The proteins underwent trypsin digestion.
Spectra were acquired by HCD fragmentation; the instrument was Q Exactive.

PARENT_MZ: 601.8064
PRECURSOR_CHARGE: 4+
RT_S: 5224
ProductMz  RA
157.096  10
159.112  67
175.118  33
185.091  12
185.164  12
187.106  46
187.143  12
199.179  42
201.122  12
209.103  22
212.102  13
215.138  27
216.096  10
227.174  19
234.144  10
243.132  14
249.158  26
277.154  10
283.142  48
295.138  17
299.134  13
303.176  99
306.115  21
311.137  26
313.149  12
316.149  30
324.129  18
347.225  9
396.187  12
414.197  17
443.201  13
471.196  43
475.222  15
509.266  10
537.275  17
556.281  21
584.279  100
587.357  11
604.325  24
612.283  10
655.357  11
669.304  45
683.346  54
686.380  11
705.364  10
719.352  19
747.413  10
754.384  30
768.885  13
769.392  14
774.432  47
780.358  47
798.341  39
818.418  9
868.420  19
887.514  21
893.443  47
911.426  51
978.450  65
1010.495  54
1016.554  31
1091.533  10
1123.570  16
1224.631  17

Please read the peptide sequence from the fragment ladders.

In neutral form, the 4+ precursor at m/z 601.8064 has a mass of 2403.196 Da.

The y-ion series, read from the C-terminus, with a start of 19.018 (water plus a proton):
y1 175.118: +156.100 = R
y2 303.176: +128.058 = Q
y4 475.222: +172.046 = a gap (could be D + G, in either order)
y5 612.283: +137.061 = H
y6 669.304: +57.021 = G
y7 798.341: +129.037 = E
y8 911.426: +113.085 = L/I
y9 1010.495: +99.069 = V
y10 1123.570: +113.075 = L/I
y11 1224.631: +101.061 = T
Last y ion to whole peptide (MH+): 1179.57 = a gap, not read here

b fragments, read from the N-terminus, starting with one proton (1.007):
b2 209.103: +208.096 = a gap (could be A + H, in either order)
b3 324.129: +115.026 = D
b4 471.196: +147.067 = F
b5 584.279: +113.083 = L/I
b6 683.346: +99.067 = V
b7 754.384: +71.038 = A
b8 868.420: +114.036 = N

Between the cleavages of b 868.420 and y 1224.631, by the precursor mass: 312.16 = a gap, not read here

The steps fix [208.096 Da]DFLVAN[312.16 Da]TLVLEGH[172.046 Da]QR, where a mass stands for residues that they leave open. I and L are not distinguished.

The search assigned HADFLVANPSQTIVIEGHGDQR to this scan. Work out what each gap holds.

- HA: calculated 208.096, observed 208.096
- PSQ: calculated 312.143, observed 312.16
- GD: calculated 172.048, observed 172.046
The whole peptide comes to 2403.193 Da, against 2403.196 measured.

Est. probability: 99%
Peak annotations: {"b5": 584.279, "y2": 303.176, "b6": 683.346, "y9": 1010.495, "y8": 911.426, "y6": 669.304, "b4": 471.196, "y7": 798.341, "y1": 175.118, "b7": 754.384, "int TI": 215.138, "b2": 209.103, "a5": 556.281, "b3-18": 306.115, "b8": 868.420, "b3": 324.129, "int PSQ-18": 295.138, "y11": 1224.631, "int PSQT": 414.197, "y10": 1123.570, "y4": 475.222, "y14^2+ M+1": 769.392, "int IE": 243.132, "y14^2+": 768.885, "a4": 443.201, "int NPS": 299.134, "int NP": 212.102, "int PS": 185.091, "int PSQ": 313.149, "int TI-28": 187.143, "int SQ": 216.096, "int PS-28": 157.096, "y5": 612.283}